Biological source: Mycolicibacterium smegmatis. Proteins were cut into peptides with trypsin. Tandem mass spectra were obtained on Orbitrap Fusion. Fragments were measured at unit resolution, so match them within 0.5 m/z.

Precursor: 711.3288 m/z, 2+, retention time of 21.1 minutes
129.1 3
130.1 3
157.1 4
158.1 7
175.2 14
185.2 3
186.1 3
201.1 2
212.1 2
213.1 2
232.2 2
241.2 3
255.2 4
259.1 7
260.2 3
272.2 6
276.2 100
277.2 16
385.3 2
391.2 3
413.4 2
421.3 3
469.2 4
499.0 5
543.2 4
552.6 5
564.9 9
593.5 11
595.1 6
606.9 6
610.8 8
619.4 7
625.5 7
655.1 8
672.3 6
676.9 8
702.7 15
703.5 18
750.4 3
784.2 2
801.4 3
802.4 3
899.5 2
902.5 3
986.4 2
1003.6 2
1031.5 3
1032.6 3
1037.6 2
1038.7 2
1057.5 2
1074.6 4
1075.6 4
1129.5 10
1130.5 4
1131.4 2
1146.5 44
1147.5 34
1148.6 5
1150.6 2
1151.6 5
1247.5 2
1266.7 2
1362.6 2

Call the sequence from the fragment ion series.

Precursor m/z 711.3288, charge 2+, neutral mass 1420.643 Da.

With water plus a proton (19.018) as the starting point, the y ladder from the C-terminus reads:
y1 175.2: +156.2 = R
y2 276.2: +101.0 = T
y3 391.2: +115.0 = D
y? 750.4: +359.2 = a stretch of undetermined residues
y? 1037.6: +287.2 = possibly M + R, or T + W
y? 1150.6: +113.0 = L/I
Going from the last y ion to the whole peptide (MH+): 271.1 = possibly D + R

b series, read from the N-terminus, starting from a proton (1.007):
b2 272.2: +271.2 = possibly D + R
b3 385.3: +113.1 = L/I
b5 543.2: +157.9 = possibly A + S, or G + T
b6 672.3: +129.1 = E
b7 801.4: +129.1 = E
b8 902.5: +101.1 = T
b9 1031.5: +129.0 = E
b10 1146.5: +115.0 = D
Final b -> MH+ less water: 257.1 = possibly A + W, or C(+57.02) + P, or E + K/Q, or R + T

That gives [271.2]L[157.9]EETEDTR; these steps do not settle the rest. Leu and Ile weigh the same, so both are written L.

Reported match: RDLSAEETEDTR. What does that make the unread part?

Gap 271.2 -> RD (271.128)
Gap 157.9 -> SA (158.069)
Whole peptide: calculated 1420.643 Da, measured 1420.643.

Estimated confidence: 0.99
Peaks accounted for: y1+ (175.2); y2+ (276.2); y3+ (391.2); y6+ (750.4); y9+ (1037.6); y10+ (1150.6); b2+ (272.2); b3+ (385.3); b5+ (543.2); b6+ (672.3); b7+ (801.4); b8+ (902.5); b9+ (1031.5); b10+ (1146.5); y1-H2O+ (157.1); y1-NH3+ (158.1); y2-NH3+ (259.1); b2-NH3+ (255.2); b10-NH3+ (1129.5); b10-H2O++ (564.9); a1+ (129.1); a9+ (1003.6); precursor-H2O++ (702.7); y9+ M+1 (1038.7); b10-NH3+ M+1 (1130.5); b10+ M+1 (1147.5)